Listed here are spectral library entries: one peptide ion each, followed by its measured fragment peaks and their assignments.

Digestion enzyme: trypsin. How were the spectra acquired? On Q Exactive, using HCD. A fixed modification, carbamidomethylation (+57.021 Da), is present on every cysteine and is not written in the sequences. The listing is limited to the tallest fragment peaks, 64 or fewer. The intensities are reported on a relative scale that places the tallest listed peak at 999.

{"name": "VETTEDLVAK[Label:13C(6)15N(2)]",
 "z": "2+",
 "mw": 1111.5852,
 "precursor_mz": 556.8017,
 "masses": [100.113,101.072,102.055,110.072,113.072,120.081,129.066,129.103,130.086,133.043,136.076,137.104,137.117,141.066,143.119,147.113,155.127,159.077,167.105,173.128,175.120,183.113,185.093,185.128,185.166,187.145,197.128,201.124,203.103,215.139,226.164,229.119,240.097,266.161,276.065,314.171,325.233,370.882,438.318,447.172,482.182,542.246,553.341,560.254,595.268,647.322,666.302,682.383,695.357,709.425,716.280,758.355,783.430,826.336,880.394,883.347,884.491,885.481,897.421,898.413,995.509,998.386,1000.381,1013.496],
 "heights": [63,215,239,251,43,193,43,196,40,99,197,195,549,41,196,42,327,53,47,83,60,126,61,218,40,999,50,855,94,185,210,467,46,48,51,145,116,57,50,150,99,46,93,48,129,48,143,47,123,85,42,94,109,42,48,196,413,162,359,113,41,433,124,40],
 "label": ["","","E immonium","","","","","","","","","","y1-H2O","","","","y1","","","","","","","","","","","a2","","","y2","b2","","","","","y3","","y4","TTED internal","","b5-H2O","y5","b5","","","","y6","","","","","y7","","","","y8","","","","y9-H2O","","",""]}
How sure: confident

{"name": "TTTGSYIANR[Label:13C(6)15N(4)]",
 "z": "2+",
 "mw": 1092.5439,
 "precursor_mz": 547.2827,
 "masses": [101.071,102.056,110.072,112.076,115.022,120.081,129.067,129.103,130.087,136.076,137.117,141.066,147.113,157.097,157.134,159.077,160.043,175.107,175.121,178.054,183.113,185.092,185.128,203.103,207.113,210.025,228.134,285.159,370.207,412.186,437.224,455.037,463.205,478.744,483.292,574.295,576.290,646.352,647.331,733.382,790.400,791.414,794.378,864.380,891.461,895.468,909.408,980.433],
 "heights": [130,125,177,156,98,348,153,361,748,597,200,112,113,349,496,165,365,705,156,566,154,550,745,218,171,165,166,116,374,173,115,120,160,124,510,195,370,180,508,174,609,147,430,413,999,136,691,422],
 "label": ["","","","","","","","","","Y immonium","","","","","","","","a2","","","","b2-H2O","y1","b2","","","","","y3","","y8-H2O++","","","","y4","","","y5","","y6","y7","","","","y8","","",""]}
How sure: confident

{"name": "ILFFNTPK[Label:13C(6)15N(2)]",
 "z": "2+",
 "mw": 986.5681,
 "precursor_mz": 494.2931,
 "masses": [120.081,129.103,136.076,137.117,185.129,199.181,216.098,227.176,252.181,258.023,344.022,348.103,356.021,397.837,416.019,457.804,476.809,614.346,761.409,874.485],
 "heights": [665,95,157,90,87,999,93,150,461,147,123,100,93,96,101,265,129,124,511,138],
 "label": ["F immonium","","","y1-H2O","","a2","NT internal","b2","y2","","","","","","","","","y5","y6",""]}
How sure: confident

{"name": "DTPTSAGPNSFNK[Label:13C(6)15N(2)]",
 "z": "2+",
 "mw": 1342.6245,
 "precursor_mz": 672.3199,
 "masses": [101.072,120.082,126.056,129.067,136.076,137.104,137.117,144.066,154.098,155.082,155.127,171.076,171.113,172.108,181.098,182.093,183.077,185.128,189.088,198.088,199.108,200.102,210.025,216.098,217.082,234.134,250.119,256.164,268.130,269.126,269.169,282.146,287.137,296.125,316.096,327.203,339.167,397.177,416.238,440.287,455.188,503.270,544.703,556.251,564.286,576.218,625.368,630.834,662.839,714.367,724.435,771.388,842.425,864.496,871.465,890.417,928.491,929.460,1030.507,1031.496,1040.478,1079.582,1127.552,1143.569],
 "heights": [248,156,82,89,70,136,560,489,87,284,254,198,746,347,395,280,205,366,597,70,836,331,152,194,185,151,138,307,421,237,289,83,81,74,79,277,168,78,155,170,216,186,404,91,731,191,668,350,380,408,386,747,387,313,74,78,293,999,534,192,189,285,269,157],
 "label": ["","F immonium","","","","","y1-H2O","","","","y1","","","","","","","","a2","SAG-H2O internal","","","","SAG internal","b2","","","","","GPN internal","y2","","","b3-H2O","","","","b4-H2O","y3","","","y4","","","y11++","","","","","y6","","y7","y8","","","","","y9","y10","","","","y11",""]}
How sure: confident